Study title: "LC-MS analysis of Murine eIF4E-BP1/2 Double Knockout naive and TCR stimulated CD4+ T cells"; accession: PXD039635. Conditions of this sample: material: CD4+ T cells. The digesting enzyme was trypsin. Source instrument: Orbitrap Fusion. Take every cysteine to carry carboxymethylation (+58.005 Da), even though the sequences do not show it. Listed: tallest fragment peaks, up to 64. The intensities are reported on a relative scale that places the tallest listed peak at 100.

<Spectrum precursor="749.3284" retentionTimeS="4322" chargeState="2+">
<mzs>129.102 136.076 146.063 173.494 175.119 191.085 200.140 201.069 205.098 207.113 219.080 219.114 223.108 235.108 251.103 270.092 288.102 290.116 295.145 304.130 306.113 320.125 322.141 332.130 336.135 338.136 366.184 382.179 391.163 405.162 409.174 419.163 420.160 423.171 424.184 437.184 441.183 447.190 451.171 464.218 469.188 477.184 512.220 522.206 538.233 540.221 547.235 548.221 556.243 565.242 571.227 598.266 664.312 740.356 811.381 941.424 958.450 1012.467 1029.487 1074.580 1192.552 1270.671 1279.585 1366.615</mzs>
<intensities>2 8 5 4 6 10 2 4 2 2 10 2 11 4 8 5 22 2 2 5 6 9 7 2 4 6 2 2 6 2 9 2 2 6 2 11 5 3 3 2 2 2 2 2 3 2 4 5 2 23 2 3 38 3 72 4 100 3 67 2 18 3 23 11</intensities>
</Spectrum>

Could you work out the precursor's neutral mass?
1496.642 Da; that is (m/z − 1.00728) times 2.

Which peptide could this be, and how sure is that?
MSSYAFFVQTCR
Reliability: 99%

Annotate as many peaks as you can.
136.076 -> imm Y; 175.119 -> y1+; 191.085 -> a2+; 201.069 -> b2-H2O+; 207.113 -> int YA-CO; 219.080 -> b2+; 219.114 -> int AF; 223.108 -> int SY-CO; 235.108 -> int YA; 251.103 -> int SY; 288.102 -> b3-H2O+; 295.145 -> int FF; 304.130 -> int SYA-H2O; 306.113 -> b3+; 320.125 -> int SSY-H2O; 322.141 -> int SYA; 336.135 -> y2+; 338.136 -> int SSY; 366.184 -> int AFF; 382.179 -> int YAF; 409.174 -> int SSYA; 420.160 -> y3-NH3+; 437.184 -> y3+; 451.171 -> b4-H2O+; 522.206 -> b5-H2O+; 547.235 -> y4-H2O+; 548.221 -> y4-NH3+; 565.242 -> y4+; 664.312 -> y5+; 811.381 -> y6+; 941.424 -> y7-NH3+; 958.450 -> y7+; 1012.467 -> y8-NH3+; 1029.487 -> y8+; 1192.552 -> y9+; 1279.585 -> y10+; 1366.615 -> y11+

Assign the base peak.
At m/z 958.450: y7+, corresponding to the last 7 residues (FFVQTCR), charge 1+.

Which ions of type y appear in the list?
y1, y2, y3, y4, y5, y6, y7, y8, y9, y10 and y11.